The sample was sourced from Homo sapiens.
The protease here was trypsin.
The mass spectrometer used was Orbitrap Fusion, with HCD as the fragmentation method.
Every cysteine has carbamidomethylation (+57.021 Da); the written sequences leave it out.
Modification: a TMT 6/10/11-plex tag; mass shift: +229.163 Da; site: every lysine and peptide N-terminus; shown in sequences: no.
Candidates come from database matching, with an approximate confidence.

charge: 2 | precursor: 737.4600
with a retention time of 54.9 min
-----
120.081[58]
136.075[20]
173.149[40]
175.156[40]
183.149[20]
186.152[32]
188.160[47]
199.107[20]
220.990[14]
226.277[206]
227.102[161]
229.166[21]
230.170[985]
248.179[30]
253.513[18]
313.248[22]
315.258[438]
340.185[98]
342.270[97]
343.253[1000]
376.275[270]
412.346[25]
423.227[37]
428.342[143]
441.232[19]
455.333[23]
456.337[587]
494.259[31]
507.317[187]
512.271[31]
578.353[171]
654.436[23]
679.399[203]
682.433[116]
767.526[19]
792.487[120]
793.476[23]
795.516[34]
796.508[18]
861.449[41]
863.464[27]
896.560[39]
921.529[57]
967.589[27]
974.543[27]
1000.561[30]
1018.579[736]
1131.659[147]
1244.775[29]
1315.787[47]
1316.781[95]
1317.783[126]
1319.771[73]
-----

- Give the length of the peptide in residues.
  Its length is 9 residues.

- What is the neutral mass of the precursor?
  By the relation M = (m/z − 1.00728) × 2, M is 1472.905 Da.

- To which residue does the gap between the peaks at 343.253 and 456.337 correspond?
  Gap of 113.084 observed, consistent with residue mass 113.084 for leucine or isoleucine (L/I).

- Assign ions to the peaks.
  376.275 -> y1, 507.317 -> y2, 578.353 -> y3, 679.399 -> y4, 792.487 -> y5, 921.529 -> y6, 1018.579 -> y7, 1131.659 -> y8, 343.253 -> b1, 456.337 -> b2, 682.433 -> b4, 795.516 -> b5, 896.560 -> b6, 1000.561 -> y7-H2O, 315.258 -> a1, 428.342 -> a2, 654.436 -> a4, 767.526 -> a5, 199.107 -> int. PE-CO, 227.102 -> int. PE, 340.185 -> int. IPE, 441.232 -> int. PEIT, 512.271 -> int. PEITA, 230.170 -> cleaved tag

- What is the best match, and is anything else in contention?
  IIPEITAMK - secure

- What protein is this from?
  DNA topoisomerase 2-beta (TOP2B, Q02880), residues 1242 to 1250.

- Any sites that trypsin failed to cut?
  No, none.